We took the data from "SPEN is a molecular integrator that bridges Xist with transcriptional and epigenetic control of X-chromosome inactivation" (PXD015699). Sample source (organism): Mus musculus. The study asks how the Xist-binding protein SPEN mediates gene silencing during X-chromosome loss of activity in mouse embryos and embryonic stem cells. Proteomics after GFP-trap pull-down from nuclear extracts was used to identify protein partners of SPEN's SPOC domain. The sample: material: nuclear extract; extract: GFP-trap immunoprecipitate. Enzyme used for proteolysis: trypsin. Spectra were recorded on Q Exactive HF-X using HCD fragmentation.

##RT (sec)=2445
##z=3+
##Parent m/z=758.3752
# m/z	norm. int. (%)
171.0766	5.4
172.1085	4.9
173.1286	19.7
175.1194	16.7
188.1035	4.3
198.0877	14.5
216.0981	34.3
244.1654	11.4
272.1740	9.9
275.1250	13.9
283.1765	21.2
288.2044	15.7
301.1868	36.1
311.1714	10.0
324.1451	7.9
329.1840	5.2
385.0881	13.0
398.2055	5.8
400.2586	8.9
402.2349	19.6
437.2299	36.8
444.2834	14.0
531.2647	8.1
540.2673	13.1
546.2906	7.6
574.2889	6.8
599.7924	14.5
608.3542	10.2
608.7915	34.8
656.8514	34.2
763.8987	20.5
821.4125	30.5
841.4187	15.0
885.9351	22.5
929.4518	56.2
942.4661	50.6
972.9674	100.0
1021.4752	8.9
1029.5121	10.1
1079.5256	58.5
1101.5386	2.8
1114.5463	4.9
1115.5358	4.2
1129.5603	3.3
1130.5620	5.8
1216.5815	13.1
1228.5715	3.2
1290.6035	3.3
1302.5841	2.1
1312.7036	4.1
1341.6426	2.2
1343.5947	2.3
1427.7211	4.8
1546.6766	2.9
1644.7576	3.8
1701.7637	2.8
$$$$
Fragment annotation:
244.1654,y2 +PK
301.1868,y3 +G
400.2586,y4 +V
1312.7036,y12
656.8514,y12^2
1427.7211,y13 +D
763.8987,y14^2 +V
821.4125,y15^2 +D
885.9351,y16^2 +E
929.4518,y17^2 +S
972.9674,y18^2 +S
1029.5121,y19^2 +L
1101.5386,y21^2 +GS
216.0981,b3 +AGS
329.1840,b4 +L
283.1765,y3-H2O
198.0877,b3-H2O
311.1714,b4-H2O
398.2055,b5-H2O
188.1035,a3
Top hit: AGSLSSEDVDGSQENRIQVGPK
ID confidence: 0.99
Modifications: none
Formula: C92H153N29O38
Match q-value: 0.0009
Protein: Biorientation of chromosomes in cell division protein 1-like 1 (Bod1l, E9Q6J5)